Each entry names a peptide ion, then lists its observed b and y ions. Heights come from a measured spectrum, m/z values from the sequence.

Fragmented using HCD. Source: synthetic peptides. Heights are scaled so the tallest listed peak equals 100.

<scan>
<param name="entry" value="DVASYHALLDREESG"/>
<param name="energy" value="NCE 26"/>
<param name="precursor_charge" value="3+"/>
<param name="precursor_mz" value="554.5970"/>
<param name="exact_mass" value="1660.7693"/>
<mz_array>163.071 215.103 286.140 292.114 337.151 372.669 373.172 403.188 495.249 563.778 577.258 621.317 645.310 673.294 685.839 688.826 692.285 724.344 744.331 750.360 773.878 793.876 805.369 857.415 918.453 989.490 1126.549 1289.612</mz_array>
<intensity_array>1.2 17.2 1.6 0.2 0.2 0.3 0.4 0.3 0.7 8.6 1.8 0.1 4.3 0.2 0.2 11.7 3.7 100.0 0.4 1.4 0.3 0.5 5.1 0.4 5.1 5.6 1.0 0.2</intensity_array>
<ann>"y2" "b2" "b3" "y3" "b6^2" "b7^2" "b4" "y7^2" "y9^2" "y10^2" "y5" "b11^2" "y11^2" "b6" "b12^2" "y12^2" "y6" "y13^2" "b7" "b13^2" "y14^2" "b14^2" "y7" "b8" "y8" "y9" "y10" "y11"</ann>
</scan>

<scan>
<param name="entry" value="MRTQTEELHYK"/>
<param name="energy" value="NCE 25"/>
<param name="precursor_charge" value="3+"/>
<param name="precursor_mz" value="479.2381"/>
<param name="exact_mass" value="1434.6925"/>
<mz_array>147.113 224.121 259.131 280.663 288.149 309.655 310.176 345.184 374.176 409.706 438.698 447.235 460.230 517.255 524.259 560.319 563.769 618.303 652.833 689.362 747.345 818.404 876.388 919.452 989.472</mz_array>
<intensity_array>30.1 7.7 10.1 17.1 12.7 20.9 42.8 9.4 9.6 12.9 7.4 48.7 18.6 70.3 7.3 45.7 16.9 36.8 18.2 100.0 35.5 38.4 23.6 28.0 14.2</intensity_array>
<ann>"y1" "y3^2" "b4^2" "y4^2" "b2" "b5^2" "y2" "y5^2" "b6^2" "y6^2" "b7^2" "y3" "y7^2" "b4" "y8^2" "y4" "b9^2" "b5" "y10^2" "y5" "b6" "y6" "b7" "y7" "b8"</ann>
</scan>

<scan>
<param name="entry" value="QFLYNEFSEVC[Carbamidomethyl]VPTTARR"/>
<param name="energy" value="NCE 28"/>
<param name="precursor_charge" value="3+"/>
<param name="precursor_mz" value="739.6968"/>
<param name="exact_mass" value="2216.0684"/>
<mz_array>175.119 276.134 351.206 389.218 400.741 480.756 530.290 552.282 594.811 638.327 701.405 711.862 776.383 800.474 833.404 914.936 960.504 971.478 1021.986 1045.012 1275.647</mz_array>
<intensity_array>5.0 18.1 9.3 14.7 2.5 4.2 10.2 1.0 7.5 29.8 7.4 52.2 43.6 1.7 100.0 91.5 2.2 74.5 1.0 10.5 0.9</intensity_array>
<ann>"y1" "b2" "y6^2" "b3" "y7^2" "y8^2" "y9^2" "b4" "y10^2" "y11^2" "y6" "y12^2" "y13^2" "y7" "y14^2" "y15^2" "y8" "y16^2" "b17^2" "y17^2" "y11"</ann>
</scan>

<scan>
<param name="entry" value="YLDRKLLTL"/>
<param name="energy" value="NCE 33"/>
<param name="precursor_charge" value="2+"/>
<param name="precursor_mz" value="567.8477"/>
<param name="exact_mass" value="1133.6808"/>
<mz_array>132.102 233.150 277.155 338.692 346.234 372.261 392.182 395.235 429.774 451.777 486.316 502.300 548.283 587.413 676.378 743.514 789.462 858.541 902.546 971.625 1003.594</mz_array>
<intensity_array>16.8 100.0 18.4 1.4 4.1 8.2 6.4 23.9 6.8 39.4 15.1 34.7 10.7 2.4 30.2 8.6 49.7 35.5 73.5 13.4 3.6</intensity_array>
<ann>"y1" "y2" "b2" "b5^2" "y3" "y6^2" "b3" "b6^2" "y7^2" "b7^2" "y8^2" "b8^2" "b4" "y5" "b5" "y6" "b6" "y7" "b7" "y8" "b8"</ann>
</scan>

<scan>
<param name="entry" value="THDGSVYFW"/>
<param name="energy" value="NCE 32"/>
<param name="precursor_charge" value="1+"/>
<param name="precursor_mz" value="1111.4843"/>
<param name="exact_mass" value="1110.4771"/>
<mz_array>239.114 352.166 354.141 411.162 498.194 597.263 760.326 907.394 1010.437</mz_array>
<intensity_array>100.0 11.9 48.9 24.8 76.4 80.3 79.3 30.5 11.2</intensity_array>
<ann>"b2" "y2" "b3" "b4" "b5" "b6" "b7" "b8" "y8"</ann>
</scan>

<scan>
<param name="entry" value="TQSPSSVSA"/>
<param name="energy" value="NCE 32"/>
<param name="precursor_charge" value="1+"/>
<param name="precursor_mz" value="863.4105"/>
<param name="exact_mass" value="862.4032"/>
<mz_array>177.087 230.114 317.146 547.272 588.262 634.304 687.331</mz_array>
<intensity_array>16.8 52.8 43.3 100.0 14.2 35.4 16.4</intensity_array>
<ann>"y2" "b2" "b3" "y6" "b6" "y7" "b7"</ann>
</scan>

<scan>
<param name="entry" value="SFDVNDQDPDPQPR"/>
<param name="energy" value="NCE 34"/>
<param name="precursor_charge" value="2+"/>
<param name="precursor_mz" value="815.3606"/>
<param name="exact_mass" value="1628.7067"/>
<mz_array>175.119 235.108 272.172 350.135 449.203 497.283 563.246 612.310 678.273 709.363 824.390 921.358 952.448 1067.475 1181.518 1280.587 1395.614</mz_array>
<intensity_array>2.3 13.3 14.3 38.6 2.2 100.0 0.6 1.1 0.8 28.9 4.3 0.2 3.9 4.0 8.9 1.7 2.1</intensity_array>
<ann>"y1" "b2" "y2" "b3" "b4" "y4" "b5" "y5" "b6" "y6" "y7" "b8" "y8" "y9" "y10" "y11" "y12"</ann>
</scan>

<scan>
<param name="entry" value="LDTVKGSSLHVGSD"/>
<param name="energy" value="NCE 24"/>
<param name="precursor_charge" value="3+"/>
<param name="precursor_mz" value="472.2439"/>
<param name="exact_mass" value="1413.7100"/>
<mz_array>134.045 221.077 229.118 278.098 330.166 377.167 401.190 493.749 514.226 519.783 543.283 569.317 593.807 597.828 627.310 641.344 651.320 714.342 788.415 801.374 858.395 986.490</mz_array>
<intensity_array>17.7 4.7 23.0 3.2 1.7 4.8 1.9 17.4 3.3 5.7 9.9 2.1 79.3 5.3 5.4 10.7 100.0 2.9 2.1 1.8 11.2 5.2</intensity_array>
<ann>"y1" "y2" "b2" "y3" "b3" "y4" "y8^2" "y10^2" "y5" "b10^2" "y11^2" "b11^2" "y12^2" "b12^2" "y6" "b13^2" "y13^2" "y7" "b8" "y8" "y9" "y10"</ann>
</scan>

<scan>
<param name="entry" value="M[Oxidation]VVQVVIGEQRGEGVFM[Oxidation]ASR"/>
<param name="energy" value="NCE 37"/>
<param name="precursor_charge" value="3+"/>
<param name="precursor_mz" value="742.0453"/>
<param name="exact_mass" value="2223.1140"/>
<mz_array>175.119 247.111 346.180 474.238 573.307 627.306 720.338 776.880 826.415 875.949 939.978 989.512</mz_array>
<intensity_array>46.1 100.0 94.2 16.0 9.4 30.2 26.4 16.4 48.8 28.5 60.1 20.4</intensity_array>
<ann>"y1" "b2" "b3" "b4" "b5" "y11^2" "y13^2" "y14^2" "y15^2" "y16^2" "y17^2" "y18^2"</ann>
</scan>

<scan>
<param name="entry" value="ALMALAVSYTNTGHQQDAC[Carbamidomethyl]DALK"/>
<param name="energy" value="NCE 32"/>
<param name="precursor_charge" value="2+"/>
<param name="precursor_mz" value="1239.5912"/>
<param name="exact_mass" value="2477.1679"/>
<mz_array>147.113 185.128 260.197 316.169 331.234 387.206 446.261 500.290 571.327 606.292 670.396 677.329 792.356 904.897 920.414 954.431 989.950 1046.492 1048.473 1074.478 1082.010 1185.532 1242.553 1343.601 1457.644 1558.691 1721.755 1808.787 1907.855 1978.892</mz_array>
<intensity_array>8.1 24.0 12.8 69.0 23.7 100.0 14.7 38.2 66.3 19.2 25.3 37.7 15.2 16.6 18.6 20.6 14.4 7.9 17.8 5.2 6.2 23.8 28.5 18.9 20.1 39.5 21.2 47.5 13.5 13.5</intensity_array>
<ann>"y1" "b2" "y2" "b3" "y3" "b4" "y4" "b5" "b6" "y5" "b7" "y6" "y7" "y16^2" "y8" "y17^2" "y18^2" "y19^2" "y9" "b20^2" "y20^2" "y10" "y11" "y12" "y13" "y14" "y15" "y16" "y17" "y18"</ann>
</scan>

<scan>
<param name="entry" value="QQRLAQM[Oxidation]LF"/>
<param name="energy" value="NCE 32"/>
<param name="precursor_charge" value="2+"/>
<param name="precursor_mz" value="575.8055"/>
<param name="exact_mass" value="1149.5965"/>
<mz_array>166.086 279.170 299.177 363.206 413.226 426.206 436.724 597.347 725.405 872.441</mz_array>
<intensity_array>100.0 21.7 11.7 56.9 14.4 12.6 39.3 33.8 74.3 55.4</intensity_array>
<ann>"y1" "y2" "b5^2" "b6^2" "b3" "y3" "b7^2" "b5" "b6" "b7"</ann>
</scan>

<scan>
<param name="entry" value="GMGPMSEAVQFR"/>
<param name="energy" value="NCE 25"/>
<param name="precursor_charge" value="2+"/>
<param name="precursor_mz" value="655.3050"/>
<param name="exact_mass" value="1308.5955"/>
<mz_array>175.119 189.069 246.091 322.187 450.246 474.184 532.763 549.314 561.216 561.274 620.352 626.794 690.259 749.394 836.426 860.364 967.467 1064.519 1121.541</mz_array>
<intensity_array>11.2 5.0 4.9 14.1 24.8 4.3 64.9 17.3 4.0 100.0 24.7 4.9 2.6 26.3 51.4 5.5 13.2 10.6 17.1</intensity_array>
<ann>"y1" "b2" "b3" "y2" "y3" "b5" "y9^2" "y4" "b6" "y10^2" "y5" "y11^2" "b7" "y6" "y7" "b9" "y8" "y9" "y10"</ann>
</scan>